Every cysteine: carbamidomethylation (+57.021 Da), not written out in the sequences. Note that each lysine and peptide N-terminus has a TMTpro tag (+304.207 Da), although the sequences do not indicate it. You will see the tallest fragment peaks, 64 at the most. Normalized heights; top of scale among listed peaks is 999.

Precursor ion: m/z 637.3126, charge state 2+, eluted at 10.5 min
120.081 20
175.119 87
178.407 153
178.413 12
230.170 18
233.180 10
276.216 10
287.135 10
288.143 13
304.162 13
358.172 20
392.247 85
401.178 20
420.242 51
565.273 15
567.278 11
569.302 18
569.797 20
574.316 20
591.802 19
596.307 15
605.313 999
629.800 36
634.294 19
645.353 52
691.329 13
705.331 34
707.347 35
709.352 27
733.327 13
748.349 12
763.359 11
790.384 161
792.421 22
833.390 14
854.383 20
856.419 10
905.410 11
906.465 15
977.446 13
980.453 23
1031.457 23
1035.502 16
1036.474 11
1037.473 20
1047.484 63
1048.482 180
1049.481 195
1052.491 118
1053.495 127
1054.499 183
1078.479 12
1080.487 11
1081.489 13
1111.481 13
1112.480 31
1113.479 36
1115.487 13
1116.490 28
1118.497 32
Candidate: DM(ox)AAFNER (strong)
Mods: oxidation on M2 | Monoisotopic mass: 1272.6093 Da | Matched intensity: 52% | Backbone bonds with an ion: 6 of 7 | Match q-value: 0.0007 | Source protein: NADP-dependent malic enzyme (ME1, P48163) | Position in protein: 393-400 | Protein's organism: Homo sapiens | Measured neutral mass: 1272.611 Da
Labelled peaks: 120.081 immonium F; 175.119 y1; 287.135 y2-NH3; 304.162 y2; 392.247 a1; 401.178 y3-NH3; 420.242 b1; 565.273 y4; 567.278 b2; 574.316 b3-CH4SO; 605.313 precursor-CH4SO++; 645.353 b4-CH4SO; 707.347 y6; 709.352 b4; 790.384 y7-CH4SO; 792.421 b5-CH4SO; 854.383 y7; 856.419 b5; 906.465 b6-CH4SO; 1035.502 b7-CH4SO; 1081.489 b7-H2O

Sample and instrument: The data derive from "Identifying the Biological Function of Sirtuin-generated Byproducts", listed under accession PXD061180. The sample analysed here came from Homo sapiens. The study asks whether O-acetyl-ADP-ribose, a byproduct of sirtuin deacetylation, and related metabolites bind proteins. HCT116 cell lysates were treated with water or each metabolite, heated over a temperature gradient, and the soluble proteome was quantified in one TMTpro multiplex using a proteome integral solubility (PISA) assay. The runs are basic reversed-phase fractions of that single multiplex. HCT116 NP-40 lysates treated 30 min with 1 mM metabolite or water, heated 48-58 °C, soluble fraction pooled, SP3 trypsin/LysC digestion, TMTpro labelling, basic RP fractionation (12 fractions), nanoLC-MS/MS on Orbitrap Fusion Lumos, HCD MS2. Sample details: strain: HCT116; material: cell lysate; extract: soluble fraction after 48-58 °C heat gradient; multiplexed treatments: water control, O-acetyl-ADP-ribose, ADP-ribose, nicotinamide, NAD, AMP (1 mM each). Proteins were proteolysed with trypsin. Mass spectrometer Orbitrap Fusion Lumos, fragmentation HCD.